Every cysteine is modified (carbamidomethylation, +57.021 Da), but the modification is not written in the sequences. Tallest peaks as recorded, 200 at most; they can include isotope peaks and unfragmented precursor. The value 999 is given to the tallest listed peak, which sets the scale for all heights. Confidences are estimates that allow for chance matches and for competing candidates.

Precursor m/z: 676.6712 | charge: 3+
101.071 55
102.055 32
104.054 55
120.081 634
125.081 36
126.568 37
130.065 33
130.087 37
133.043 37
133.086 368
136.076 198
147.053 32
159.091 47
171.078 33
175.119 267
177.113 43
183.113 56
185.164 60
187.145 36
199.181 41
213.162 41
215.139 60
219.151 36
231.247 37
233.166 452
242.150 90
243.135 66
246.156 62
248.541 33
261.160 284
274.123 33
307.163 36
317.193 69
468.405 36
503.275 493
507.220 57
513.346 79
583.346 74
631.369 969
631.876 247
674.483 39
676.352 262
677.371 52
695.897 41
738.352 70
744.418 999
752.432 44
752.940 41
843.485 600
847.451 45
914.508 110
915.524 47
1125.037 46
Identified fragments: 175.119 y1; 246.156 y2; 317.193 y3; 503.275 y4; 744.418 y6; 843.485 y7; 914.508 y8; 261.160 b2; 233.166 a2; 185.164 int. VI-28; 213.162 int. VI; 242.150 int. IQ; 101.071 Q immonium; 102.055 E immonium; 104.054 M immonium; 120.081 F immonium; 159.091 W immonium
Putative IDs:
  IFSEMFGSNTAVIQWAAR (90%)
Formula: C92H138N24O26S
Theoretical neutral mass: 2026.9935 Da
Mass error: -0.8 ppm
Bonds covered: 8 of 17
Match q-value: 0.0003
Species: Trypanosoma brucei
Order taken from the database: I1-F2, S3-T10, I13-Q14

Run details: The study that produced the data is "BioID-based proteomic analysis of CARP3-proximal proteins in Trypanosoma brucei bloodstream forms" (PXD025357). Sample organism: Trypanosoma brucei. Sample conditions: material: cells; time: bloodstream form. Proteins were cut into peptides with trypsin. The mass spectrometer used for acquisition was Q Exactive. Fragment m/z values are singly charged equivalents where a charge could be assigned, and as recorded otherwise.